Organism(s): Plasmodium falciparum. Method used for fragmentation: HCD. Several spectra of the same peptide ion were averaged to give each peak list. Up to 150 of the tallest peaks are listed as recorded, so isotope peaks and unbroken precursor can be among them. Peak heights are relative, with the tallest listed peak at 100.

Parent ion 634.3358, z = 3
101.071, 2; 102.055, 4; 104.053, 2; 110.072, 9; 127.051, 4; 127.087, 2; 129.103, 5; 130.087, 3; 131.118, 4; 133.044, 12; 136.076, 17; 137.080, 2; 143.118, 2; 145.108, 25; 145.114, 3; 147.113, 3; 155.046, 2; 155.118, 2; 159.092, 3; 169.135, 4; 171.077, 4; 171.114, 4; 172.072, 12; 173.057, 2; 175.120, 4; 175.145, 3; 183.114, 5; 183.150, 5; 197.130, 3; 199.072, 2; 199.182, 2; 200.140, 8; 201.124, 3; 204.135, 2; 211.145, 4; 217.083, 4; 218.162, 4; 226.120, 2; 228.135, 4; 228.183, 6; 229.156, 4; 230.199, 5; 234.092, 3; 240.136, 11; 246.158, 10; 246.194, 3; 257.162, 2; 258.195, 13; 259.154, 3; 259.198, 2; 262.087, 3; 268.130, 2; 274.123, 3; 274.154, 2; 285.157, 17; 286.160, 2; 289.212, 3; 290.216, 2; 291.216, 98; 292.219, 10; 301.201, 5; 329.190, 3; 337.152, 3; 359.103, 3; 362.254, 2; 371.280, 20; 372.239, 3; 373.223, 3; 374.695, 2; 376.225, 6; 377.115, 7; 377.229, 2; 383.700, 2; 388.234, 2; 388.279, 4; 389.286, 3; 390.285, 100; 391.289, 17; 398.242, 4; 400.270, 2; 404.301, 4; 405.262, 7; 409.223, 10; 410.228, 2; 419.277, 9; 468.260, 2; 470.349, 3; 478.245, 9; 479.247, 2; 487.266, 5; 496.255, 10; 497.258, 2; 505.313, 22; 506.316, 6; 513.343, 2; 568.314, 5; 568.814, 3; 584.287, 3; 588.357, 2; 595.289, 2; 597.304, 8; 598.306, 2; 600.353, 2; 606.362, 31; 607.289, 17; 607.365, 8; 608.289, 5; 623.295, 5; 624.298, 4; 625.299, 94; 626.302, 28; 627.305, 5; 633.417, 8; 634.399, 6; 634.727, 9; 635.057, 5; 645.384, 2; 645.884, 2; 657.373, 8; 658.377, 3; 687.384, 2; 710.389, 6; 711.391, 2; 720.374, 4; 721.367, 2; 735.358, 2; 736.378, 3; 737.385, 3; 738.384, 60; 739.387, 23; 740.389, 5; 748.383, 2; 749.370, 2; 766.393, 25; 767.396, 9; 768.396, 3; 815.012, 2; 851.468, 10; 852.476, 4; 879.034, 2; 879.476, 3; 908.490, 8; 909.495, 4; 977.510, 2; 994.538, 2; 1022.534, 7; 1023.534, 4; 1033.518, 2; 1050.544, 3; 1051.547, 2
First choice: (itraq4)-TYSEIIGNLC(cam)TDVK(itraq4)
Est. probability: 0.99
Chemical formula: C77[13C]6H137N19[15N]2O27S
Identified fragments:
102.055 E immonium
133.044 C(cam) immonium
136.076 Y immonium
137.080 Y immonium iso1
143.118 IG-CO internal
145.108 cleaved tag
171.114 IG internal
172.072 GN internal
199.072 SE-H2O internal
200.140 NL-CO internal
217.083 SE internal
218.162 a1
228.135 NL internal
234.092 C(cam)T-CO internal
246.158 b1
262.087 C(cam)T internal
274.123 LC(cam) internal
285.157 IGN internal
286.160 IGN internal iso1
291.216 y1
292.219 y1 iso1
359.103 C(cam)TD-H2O internal
374.695 y5-H2O++
377.115 C(cam)TD internal
383.700 y5++
390.285 y2
391.289 y2 iso1
398.242 IIGN internal
409.223 b2
410.228 b2 iso1
468.260 a3
478.245 b3-H2O
479.247 b3-H2O iso1
496.255 b3
497.258 b3 iso1
505.313 y3
506.316 y3 iso1
588.357 y4-H2O
597.304 a4
598.306 a4 iso1
606.362 y4
607.289 b4-H2O
607.365 y4 iso1
608.289 b4-H2O iso1
625.299 b4
626.302 b4 iso1
627.305 b4 iso2
710.389 a5
711.391 a5 iso1
720.374 b5-H2O
721.367 b5-H2O iso1
738.384 b5
739.387 b5 iso1
740.389 b5 iso2
748.383 y5-H2O
749.370 y5-NH3
766.393 y5
767.396 y5 iso1
768.396 y5 iso2
851.468 b6
852.476 b6 iso1
879.476 y6
908.490 b7
909.495 b7 iso1
994.538 a8
1022.534 b8
1023.534 b8 iso1
1033.518 y8-NH3
1050.544 y8
1051.547 y8 iso1